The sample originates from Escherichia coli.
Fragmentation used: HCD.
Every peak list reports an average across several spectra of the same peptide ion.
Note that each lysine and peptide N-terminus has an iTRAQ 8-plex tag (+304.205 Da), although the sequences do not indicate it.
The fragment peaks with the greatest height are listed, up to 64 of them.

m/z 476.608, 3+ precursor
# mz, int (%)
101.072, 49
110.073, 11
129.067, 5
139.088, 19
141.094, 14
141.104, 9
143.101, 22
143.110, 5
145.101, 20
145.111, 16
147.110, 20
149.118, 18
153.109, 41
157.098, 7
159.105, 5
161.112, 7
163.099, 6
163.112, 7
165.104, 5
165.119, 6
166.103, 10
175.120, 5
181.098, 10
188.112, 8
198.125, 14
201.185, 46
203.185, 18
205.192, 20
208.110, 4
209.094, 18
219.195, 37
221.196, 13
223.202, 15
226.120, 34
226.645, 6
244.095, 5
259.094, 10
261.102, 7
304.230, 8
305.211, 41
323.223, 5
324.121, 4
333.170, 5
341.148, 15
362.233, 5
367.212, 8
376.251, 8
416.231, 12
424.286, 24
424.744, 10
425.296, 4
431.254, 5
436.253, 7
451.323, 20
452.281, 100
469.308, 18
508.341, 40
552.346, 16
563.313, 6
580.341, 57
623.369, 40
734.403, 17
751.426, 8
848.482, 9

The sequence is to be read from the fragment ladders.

Given a precursor m/z of 476.608 and a charge of 3+, the neutral mass equals 1426.802 Da.

y ladder, read from the C-terminal end, beginning with water plus a proton (19.018):
y1 451.323: +432.305 = K(+304.21)
y2 508.341: +57.018 = G
y3 623.369: +115.028 = D
y4 751.426: +128.057 = Q
y5 848.482: +97.056 = P
MH+ exceeds the last y ion by 579.33, corresponding to a gap consistent with F + Q, after taking off the terminal +304.21

We read the b series from the N-terminus, starting from a proton (1.007):
b1 452.281: +451.274 = F with the terminal +304.21
b2 580.341: +128.060 = Q

The spectrum matches FQPQDGK, whose calculated mass is 1426.803 Da.

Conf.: almost certain
Annotation:
101.072 → immonium Q
305.211 → whole tag
341.148 → internal PQD
367.212 → y4-H2O²⁺
416.231 → y5-NH3²⁺
424.286 → a1
424.744 → y5²⁺
425.296 → a1 M+1
451.323 → y1
452.281 → b1
508.341 → y2
552.346 → a2
563.313 → b2-NH3
580.341 → b2
623.369 → y3
734.403 → y4-NH3
751.426 → y4
848.482 → y5